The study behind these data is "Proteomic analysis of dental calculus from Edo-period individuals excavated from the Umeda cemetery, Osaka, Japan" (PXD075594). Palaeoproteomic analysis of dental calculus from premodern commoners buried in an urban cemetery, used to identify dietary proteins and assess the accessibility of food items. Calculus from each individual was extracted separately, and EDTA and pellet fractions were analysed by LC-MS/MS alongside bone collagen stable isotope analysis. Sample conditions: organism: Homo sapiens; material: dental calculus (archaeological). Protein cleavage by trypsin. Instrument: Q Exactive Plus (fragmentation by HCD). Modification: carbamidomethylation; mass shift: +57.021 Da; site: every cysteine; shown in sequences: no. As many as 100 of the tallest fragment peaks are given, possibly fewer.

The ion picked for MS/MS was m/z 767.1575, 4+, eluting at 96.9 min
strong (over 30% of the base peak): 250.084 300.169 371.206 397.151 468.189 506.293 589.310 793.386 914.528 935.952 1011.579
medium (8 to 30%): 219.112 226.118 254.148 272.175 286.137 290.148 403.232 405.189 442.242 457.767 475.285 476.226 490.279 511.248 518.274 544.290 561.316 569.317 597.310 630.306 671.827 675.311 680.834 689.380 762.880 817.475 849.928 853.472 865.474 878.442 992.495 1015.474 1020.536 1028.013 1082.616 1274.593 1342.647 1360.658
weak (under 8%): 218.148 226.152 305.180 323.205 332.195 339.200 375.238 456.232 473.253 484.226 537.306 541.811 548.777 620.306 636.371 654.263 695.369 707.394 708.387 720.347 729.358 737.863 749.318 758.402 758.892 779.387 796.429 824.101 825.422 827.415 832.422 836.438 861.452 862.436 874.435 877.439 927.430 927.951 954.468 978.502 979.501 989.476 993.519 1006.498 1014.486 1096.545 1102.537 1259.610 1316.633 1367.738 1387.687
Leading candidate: FAQHLLDRDYTPQIGDIAPPKVDVASAK, probability 99%
Share of listed intensity explained: 46% | Measured neutral mass: 3064.601 Da | Order taken from the database: F1-A2, Q3-H4, L6-D7, R8-D9, V22-D23, V24-A25, A27-K28
Matched peaks: 506.293 y10^2+ | 1011.579 y10 | 935.952 b16^2+ | 793.386 b13^2+ | 914.528 y9 | 1360.658 b11 | 511.248 int. PQIGD | 680.834 b11^2+ | 226.118 int. PQ | 1082.616 y11 | 219.112 b2 | 457.767 y9^2+ | 992.495 b17^2+ | 689.380 y7 | 853.472 y17^2+ | 597.310 b5 | 569.317 y17^3+ | 1028.013 b18^2+ | 849.928 b14^2+ | 286.137 int. IGD | 1342.647 b11-18 | 671.827 b11-18^2+ | 475.285 y5 | 878.442 b15^2+ | 817.475 y8 | 630.306 b10^2+ | 323.205 int. PPK | 1367.738 y14 | 541.811 y11^2+ | 218.148 y2 | 1259.610 b10 | 484.226 b4 | 825.422 b7 | 456.232 a4 | 548.777 b9^2+ | 339.200 int. PQI | 636.371 int. PPKVDV | 305.180 y3 | 226.152 int. PK | 720.347 b12-18^2+ | 1096.545 b9 | 729.358 b12^2+ | 796.429 y16-17^2+